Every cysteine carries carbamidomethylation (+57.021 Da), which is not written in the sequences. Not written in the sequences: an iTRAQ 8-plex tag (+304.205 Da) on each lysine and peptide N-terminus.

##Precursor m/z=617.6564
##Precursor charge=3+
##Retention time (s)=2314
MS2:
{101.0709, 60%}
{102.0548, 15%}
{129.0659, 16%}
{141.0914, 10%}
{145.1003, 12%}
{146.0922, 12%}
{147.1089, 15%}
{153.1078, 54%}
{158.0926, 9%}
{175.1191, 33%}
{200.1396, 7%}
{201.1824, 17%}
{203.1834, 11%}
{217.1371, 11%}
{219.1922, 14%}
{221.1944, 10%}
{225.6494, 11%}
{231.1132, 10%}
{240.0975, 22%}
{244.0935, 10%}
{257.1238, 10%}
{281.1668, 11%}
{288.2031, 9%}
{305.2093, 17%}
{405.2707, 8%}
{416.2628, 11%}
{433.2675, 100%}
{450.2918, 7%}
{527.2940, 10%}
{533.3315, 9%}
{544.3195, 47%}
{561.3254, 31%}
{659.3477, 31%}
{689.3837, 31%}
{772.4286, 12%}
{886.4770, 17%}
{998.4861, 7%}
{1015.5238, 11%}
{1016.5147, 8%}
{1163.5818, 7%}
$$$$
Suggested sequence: QQQFENLDQQLR
Match probability: 99%
Chemical formula: C72[13C]7H127N24[15N]O26; Calculated monoisotopic mass: 1849.9589 Da; Intensity explained: 62%; Bonds covered: 11 of 11; From protein: Sorting nexin-2 (SNX2, A0A8C2QX43); Taxon: Capra hircus; Neutral mass: 1849.947 Da; Residues whose order the peaks leave open: none
Fragment ions: 175.1191 (y1); 288.2031 (y2); 416.2628 (y3); 544.3195 (y4); 659.3477 (y5); 772.4286 (y6); 886.4770 (y7); 1015.5238 (y8); 433.2675 (b1); 561.3254 (b2); 689.3837 (b3); 158.0926 (y1-NH3); 527.2940 (y4-NH3); 998.4861 (y8-NH3); 405.2707 (a1); 533.3315 (a2); 244.0935 (int. EN); 257.1238 (int. QQ); 101.0709 (Q immonium); 102.0548 (E immonium)

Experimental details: The sample derives from Capra hircus. The sample: strain: Anhui white goat; material: ovary; itraq mix: prepubertal and pubertal ovaries. The protein sample was treated with trypsin for digestion. Analysis was carried out on Q Exactive HF.